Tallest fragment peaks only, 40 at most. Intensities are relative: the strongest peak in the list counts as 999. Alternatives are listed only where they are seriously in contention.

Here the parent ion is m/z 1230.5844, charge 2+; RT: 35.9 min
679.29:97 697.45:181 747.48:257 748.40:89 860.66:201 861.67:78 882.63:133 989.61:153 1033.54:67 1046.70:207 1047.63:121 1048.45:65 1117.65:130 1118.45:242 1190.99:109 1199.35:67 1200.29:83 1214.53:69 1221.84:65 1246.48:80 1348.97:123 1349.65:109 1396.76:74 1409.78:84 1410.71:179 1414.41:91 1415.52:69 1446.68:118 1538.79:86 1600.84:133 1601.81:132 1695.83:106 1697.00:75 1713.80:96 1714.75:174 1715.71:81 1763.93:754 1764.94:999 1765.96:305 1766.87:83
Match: YFGDTLPEQYEAGELPVFDAAK 0.90
PTMs: none
Molecular formula: C114H162N24O37
Explained intensity: 68%
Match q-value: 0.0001
Precursor neutral mass: 2459.154 Da
Residues the ladder does not order: Y1-L6, P7-Q9, P16-K22
Identified fragments: 679.29 (b6-H2O) | 697.45 (b6) | 747.48 (y7) | 748.40 (y7 iso1) | 860.66 (y8) | 861.67 (y8 iso1) | 882.63 (y16^2+) | 989.61 (y9) | 1033.54 (b9-H2O) | 1046.70 (y10) | 1047.63 (y10 iso1) | 1117.65 (y11) | 1214.53 (b10) | 1221.84 (prec-H2O^2+) | 1396.76 (b12-H2O) | 1409.78 (y13) | 1600.84 (b14) | 1601.81 (b14 iso1) | 1695.83 (b15-H2O) | 1697.00 (b15-H2O iso1) | 1713.80 (b15) | 1763.93 (y16) | 1764.94 (y16 iso1)

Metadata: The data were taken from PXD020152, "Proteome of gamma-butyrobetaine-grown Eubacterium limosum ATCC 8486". The sample was obtained from Eubacterium limosum. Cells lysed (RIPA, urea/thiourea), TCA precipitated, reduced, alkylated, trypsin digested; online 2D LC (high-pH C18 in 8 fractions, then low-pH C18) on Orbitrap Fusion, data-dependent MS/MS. Conditions of this sample: strain: ATCC 8486; genome: CP019962.1; material: cells; treatment: gamma-butyrobetaine as growth substrate; dose: 50 mM; medium: defined anaerobic low salt medium. Enzyme used for proteolysis: trypsin. MS instrument: Orbitrap Fusion. Fragment m/z values are accurate only to about 0.5.